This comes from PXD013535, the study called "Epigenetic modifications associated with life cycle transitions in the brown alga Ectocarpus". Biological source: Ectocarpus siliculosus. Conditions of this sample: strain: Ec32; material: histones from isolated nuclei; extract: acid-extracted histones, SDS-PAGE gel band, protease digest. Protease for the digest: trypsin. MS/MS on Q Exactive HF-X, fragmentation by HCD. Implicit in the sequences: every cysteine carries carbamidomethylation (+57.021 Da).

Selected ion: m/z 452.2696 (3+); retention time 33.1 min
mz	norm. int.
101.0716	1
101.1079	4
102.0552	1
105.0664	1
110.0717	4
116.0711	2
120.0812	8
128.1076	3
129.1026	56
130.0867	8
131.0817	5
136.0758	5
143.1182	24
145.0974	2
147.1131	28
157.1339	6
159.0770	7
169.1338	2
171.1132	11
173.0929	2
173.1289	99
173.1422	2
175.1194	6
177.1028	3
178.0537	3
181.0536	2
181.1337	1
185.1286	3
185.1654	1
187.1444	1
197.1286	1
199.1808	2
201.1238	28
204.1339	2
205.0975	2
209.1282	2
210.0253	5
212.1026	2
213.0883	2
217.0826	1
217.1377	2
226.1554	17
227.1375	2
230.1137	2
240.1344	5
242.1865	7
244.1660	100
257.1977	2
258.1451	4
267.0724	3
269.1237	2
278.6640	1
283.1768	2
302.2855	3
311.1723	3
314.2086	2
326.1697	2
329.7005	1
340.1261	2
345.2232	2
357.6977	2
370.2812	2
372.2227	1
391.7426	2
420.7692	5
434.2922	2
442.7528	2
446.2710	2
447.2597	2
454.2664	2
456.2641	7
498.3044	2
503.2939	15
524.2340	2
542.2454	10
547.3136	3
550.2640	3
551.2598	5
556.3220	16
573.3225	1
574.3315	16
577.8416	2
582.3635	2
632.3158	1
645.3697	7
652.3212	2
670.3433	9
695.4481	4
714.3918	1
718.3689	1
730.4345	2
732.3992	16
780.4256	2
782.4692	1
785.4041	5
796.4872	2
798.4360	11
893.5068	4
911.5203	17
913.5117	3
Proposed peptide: SILKKPDLTDPK
Certainty: very strong
Formula: C61H107N15O19
Backbone bonds with an ion: 6 of 11
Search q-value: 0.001
Source protein: Cytochrome b6-f complex subunit 4 (petD, D1J799)
Fragment matches: imm(K) (101.1079), y1-H2O+ (129.1026), y1-NH3+ (130.0867), y1+ (147.1131), a2+ (173.1289), b2+ (201.1238), internal PD (213.0883), internal TD (217.0826), y2-H2O+ (226.1554), y2-NH3+ (227.1375), internal LK (242.1865), y2+ (244.1660), internal KK (257.1977), b3+ (314.2086), internal PDL (326.1697), internal LKK (370.2812), b7++ (391.7426), p-H2O+++ (446.2710), internal KPDL (454.2664), internal PDLTD (542.2454), b10-H2O++ (547.3136), b10++ (556.3220), y5+ (573.3225), y10++ (577.8416), y6-H2O+ (670.3433), y7+ (785.4041)